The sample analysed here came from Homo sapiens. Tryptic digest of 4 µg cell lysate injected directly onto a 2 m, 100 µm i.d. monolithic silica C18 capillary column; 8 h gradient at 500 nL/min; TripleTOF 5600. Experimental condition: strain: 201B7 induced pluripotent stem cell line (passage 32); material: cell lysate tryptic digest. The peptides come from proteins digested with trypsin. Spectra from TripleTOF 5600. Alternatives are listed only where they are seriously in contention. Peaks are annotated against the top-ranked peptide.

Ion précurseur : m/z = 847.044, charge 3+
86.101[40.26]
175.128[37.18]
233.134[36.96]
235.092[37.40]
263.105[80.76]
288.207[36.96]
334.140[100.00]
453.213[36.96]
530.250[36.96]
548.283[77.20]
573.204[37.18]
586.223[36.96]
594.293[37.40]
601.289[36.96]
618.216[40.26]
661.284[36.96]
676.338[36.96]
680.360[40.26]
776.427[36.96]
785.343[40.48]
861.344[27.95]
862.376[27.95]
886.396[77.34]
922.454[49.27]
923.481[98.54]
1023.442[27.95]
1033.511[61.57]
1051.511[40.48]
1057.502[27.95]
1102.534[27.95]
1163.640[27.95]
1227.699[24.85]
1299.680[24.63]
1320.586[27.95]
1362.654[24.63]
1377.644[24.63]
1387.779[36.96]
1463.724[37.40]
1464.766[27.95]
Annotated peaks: 288.207 y2+ +IR; 548.283 y4+ +EM; 676.338 y5+ +Q; 1163.640 y9+; 263.105 b2+ +FD; 334.140 b3+ +A; 594.293 b5+ +FI; 1033.511 y8-NH3+
Candidate: FDAFIC[Carbamidomethyl]YC[Carbamidomethyl]PSDIQFVQEMIR
Confidence: 0.90
Modified residues: carbamidomethylation on C6 and carbamidomethylation on C8; Formula: C114H167N27O33S3; Theoretical neutral mass: 2538.1382 Da; Intensity explained: 28%; Bonds covered: 7 of 19; From protein: Myeloid differentiation primary response protein MyD88 (MYD88, Q99836)